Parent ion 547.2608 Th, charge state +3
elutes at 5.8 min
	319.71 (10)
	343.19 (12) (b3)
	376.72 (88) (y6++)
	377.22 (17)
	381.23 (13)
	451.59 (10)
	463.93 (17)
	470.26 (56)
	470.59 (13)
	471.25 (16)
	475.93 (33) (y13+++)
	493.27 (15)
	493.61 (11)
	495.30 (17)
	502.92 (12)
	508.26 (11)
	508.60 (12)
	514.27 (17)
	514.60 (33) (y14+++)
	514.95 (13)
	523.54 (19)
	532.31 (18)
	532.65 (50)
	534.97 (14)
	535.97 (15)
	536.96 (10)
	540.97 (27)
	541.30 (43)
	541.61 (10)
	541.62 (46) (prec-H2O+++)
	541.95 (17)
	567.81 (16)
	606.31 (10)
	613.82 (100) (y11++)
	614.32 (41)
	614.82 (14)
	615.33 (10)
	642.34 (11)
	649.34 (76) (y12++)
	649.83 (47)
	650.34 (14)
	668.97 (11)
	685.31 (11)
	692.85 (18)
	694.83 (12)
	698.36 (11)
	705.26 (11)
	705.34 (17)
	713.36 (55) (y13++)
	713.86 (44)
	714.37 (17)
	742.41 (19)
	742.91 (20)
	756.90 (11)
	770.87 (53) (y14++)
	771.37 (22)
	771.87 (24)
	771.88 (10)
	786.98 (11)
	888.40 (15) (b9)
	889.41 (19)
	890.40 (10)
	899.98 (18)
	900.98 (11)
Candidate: VDQAGKSSDNRSRGY
Probability correct: 99%
Other possibilities: none
Modifications: none
Molecular formula: C65H106N24O26
Monoisotopic mass: 1638.7710 Da
Bonds covered: 5 of 14
Source protein: Cold-inducible RNA-binding protein (CIRBP, Q14011)
Position in protein: 79-93
Taxon: Homo sapiens
Measured neutral mass: 1638.761 Da
Termini: one end was not made by the enzyme

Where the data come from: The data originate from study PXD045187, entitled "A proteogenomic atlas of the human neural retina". The sample originates from Homo sapiens. Sample details: material: neural retina; clinical group: healthy (no visual impairment). Cleaved with chymotrypsin. Mass spectrometer used: timsTOF Pro 2. MS2 resolution: low (0.5 m/z tolerance).